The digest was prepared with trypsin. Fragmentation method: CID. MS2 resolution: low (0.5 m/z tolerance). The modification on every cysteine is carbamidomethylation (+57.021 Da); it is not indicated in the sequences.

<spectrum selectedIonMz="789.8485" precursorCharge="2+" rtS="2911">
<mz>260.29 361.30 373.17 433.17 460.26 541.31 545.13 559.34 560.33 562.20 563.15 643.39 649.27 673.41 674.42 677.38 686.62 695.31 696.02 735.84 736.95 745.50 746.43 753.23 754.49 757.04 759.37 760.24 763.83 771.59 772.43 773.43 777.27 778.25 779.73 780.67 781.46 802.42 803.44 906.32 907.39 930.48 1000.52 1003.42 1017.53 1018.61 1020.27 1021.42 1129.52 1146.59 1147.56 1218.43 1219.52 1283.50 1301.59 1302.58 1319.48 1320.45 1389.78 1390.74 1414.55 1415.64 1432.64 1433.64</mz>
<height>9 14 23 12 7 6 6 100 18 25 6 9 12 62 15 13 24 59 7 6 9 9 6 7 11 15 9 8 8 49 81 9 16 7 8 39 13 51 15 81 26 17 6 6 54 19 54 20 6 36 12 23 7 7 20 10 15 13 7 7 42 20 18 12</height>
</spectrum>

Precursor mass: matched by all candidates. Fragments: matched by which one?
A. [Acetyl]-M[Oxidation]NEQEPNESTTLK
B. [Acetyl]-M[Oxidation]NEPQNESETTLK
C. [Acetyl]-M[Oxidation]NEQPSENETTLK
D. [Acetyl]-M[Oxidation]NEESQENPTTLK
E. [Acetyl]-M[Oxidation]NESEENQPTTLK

D, which is [Acetyl]-M[Oxidation]NEESQENPTTLK. b and y ions that find a matching peak: 10 for A, 10 for B, 11 for C, 19 for D and 14 for E.

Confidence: 99%
Peak annotations: y5 = 559.34, b7 = 906.32, y6 = 673.41, y12++ = 695.31, y9 = 1017.53, b8 = 1020.27, y7 = 802.42, b12-H2O = 1414.55, prec-H2O++ = 780.67, y10 = 1146.59, b7 iso1 = 907.39, b4 = 562.20, b10 = 1218.43, b12-H2O iso1 = 1415.64, b8 iso1 = 1021.42, b11-H2O = 1301.59, y9 iso1 = 1018.61, b12 = 1432.64, y5 iso1 = 560.33, y8 = 930.48, b6 = 777.27, y6 iso1 = 674.42, y7 iso1 = 803.44, b11 = 1319.48, y3 = 361.30, b11 iso1 = 1320.45, b12 iso1 = 1433.64, b5 = 649.27, y10 iso1 = 1147.56, b3 = 433.17, b11-H2O iso1 = 1302.58, y2 = 260.29, b6 iso1 = 778.25, b10 iso1 = 1219.52, y12 iso1 = 1390.74, y12 = 1389.78, y9-NH3 = 1000.52, b4-NH3 = 545.13, b4 iso1 = 563.15, y10-NH3 = 1129.52, b8-NH3 = 1003.42, y5-H2O = 541.31